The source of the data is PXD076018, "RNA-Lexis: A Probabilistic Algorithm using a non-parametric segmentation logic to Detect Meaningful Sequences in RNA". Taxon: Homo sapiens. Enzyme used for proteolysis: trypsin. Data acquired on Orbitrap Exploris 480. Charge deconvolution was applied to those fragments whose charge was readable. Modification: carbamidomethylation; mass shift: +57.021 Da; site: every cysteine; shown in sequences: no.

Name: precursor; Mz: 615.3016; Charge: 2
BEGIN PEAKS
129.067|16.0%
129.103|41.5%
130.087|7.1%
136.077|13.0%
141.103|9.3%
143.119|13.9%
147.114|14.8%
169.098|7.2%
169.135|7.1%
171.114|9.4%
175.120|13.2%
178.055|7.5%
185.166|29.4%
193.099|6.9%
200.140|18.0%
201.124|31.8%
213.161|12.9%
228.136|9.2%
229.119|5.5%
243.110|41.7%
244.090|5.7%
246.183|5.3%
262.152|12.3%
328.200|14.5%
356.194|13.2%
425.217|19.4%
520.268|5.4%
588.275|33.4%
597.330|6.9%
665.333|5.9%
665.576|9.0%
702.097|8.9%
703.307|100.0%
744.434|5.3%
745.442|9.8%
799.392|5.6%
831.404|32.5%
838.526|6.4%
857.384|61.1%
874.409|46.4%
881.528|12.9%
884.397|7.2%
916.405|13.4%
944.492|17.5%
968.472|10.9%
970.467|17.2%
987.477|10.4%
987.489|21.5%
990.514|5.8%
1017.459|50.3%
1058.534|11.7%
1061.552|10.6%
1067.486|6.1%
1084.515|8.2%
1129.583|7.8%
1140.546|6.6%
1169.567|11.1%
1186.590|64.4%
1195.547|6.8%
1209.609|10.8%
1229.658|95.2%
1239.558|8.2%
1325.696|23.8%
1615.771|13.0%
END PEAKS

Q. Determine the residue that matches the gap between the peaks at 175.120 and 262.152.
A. The gap is 87.032, which matches serine (S), residue mass 87.032.

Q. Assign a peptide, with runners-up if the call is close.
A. GANLK(+43.01)DYYSR (good, 90%)

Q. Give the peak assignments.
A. 129.067 = b2, 136.077 = imm Y, 175.120 = y1, 243.110 = b3, 262.152 = y2, 328.200 = a4, 356.194 = b4, 425.217 = y3, 588.275 = y4, 703.307 = y5, 857.384 = y6-NH3, 874.409 = y6, 970.467 = y7-NH3, 987.489 = y7, 1084.515 = y8-NH3

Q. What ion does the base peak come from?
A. That peak, m/z 703.307, is y5: the last 5 residues (DYYSR), charge 1+.

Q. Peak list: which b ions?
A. b2, b3 and b4.

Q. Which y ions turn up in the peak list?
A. y1, y2, y3, y4, y5, y6 and y7.

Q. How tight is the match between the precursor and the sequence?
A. Theoretical m/z = 615.2991, thus error = +4.1 ppm.